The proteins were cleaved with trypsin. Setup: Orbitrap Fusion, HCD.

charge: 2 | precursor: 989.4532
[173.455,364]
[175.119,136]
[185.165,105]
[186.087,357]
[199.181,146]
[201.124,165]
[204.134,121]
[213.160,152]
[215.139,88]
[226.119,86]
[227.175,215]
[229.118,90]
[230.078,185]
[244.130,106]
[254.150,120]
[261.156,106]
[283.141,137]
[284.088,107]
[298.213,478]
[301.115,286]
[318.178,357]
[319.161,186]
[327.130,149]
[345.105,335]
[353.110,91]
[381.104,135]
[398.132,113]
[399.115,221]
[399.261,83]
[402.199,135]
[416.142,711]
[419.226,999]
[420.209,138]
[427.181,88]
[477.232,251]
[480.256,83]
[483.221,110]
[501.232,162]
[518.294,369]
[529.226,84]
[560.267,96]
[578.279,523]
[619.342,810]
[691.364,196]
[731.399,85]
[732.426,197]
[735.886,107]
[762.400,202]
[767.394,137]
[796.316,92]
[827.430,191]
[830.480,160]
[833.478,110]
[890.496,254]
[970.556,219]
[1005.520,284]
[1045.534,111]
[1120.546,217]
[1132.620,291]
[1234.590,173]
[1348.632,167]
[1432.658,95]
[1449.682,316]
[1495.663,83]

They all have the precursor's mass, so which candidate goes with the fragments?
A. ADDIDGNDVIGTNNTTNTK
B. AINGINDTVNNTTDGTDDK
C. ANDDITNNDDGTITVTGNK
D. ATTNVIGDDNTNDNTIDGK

C, that is, ANDDITNNDDGTITVTGNK. b and y ion matches: 0 for A, 0 for B, 17 for C and 2 for D.

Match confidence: almost certain
Labelled peaks:
186.087  b2
201.124  int(TV)
215.139  int(IT)
229.118  int(DI)
230.078  int(ND)
244.130  y2-NH3
261.156  y2
284.088  b3-NH3
301.115  b3
318.178  y3
345.105  int(NDD)
398.132  b4-H2O
399.115  b4-NH3
402.199  y4-NH3
416.142  b4
419.226  y4
501.232  a5
518.294  y5
529.226  b5
619.342  y6
732.426  y7
833.478  y8
890.496  y9
1005.520  y10
1120.546  y11
1234.590  y12
1348.632  y13
1432.658  y14-NH3
1449.682  y14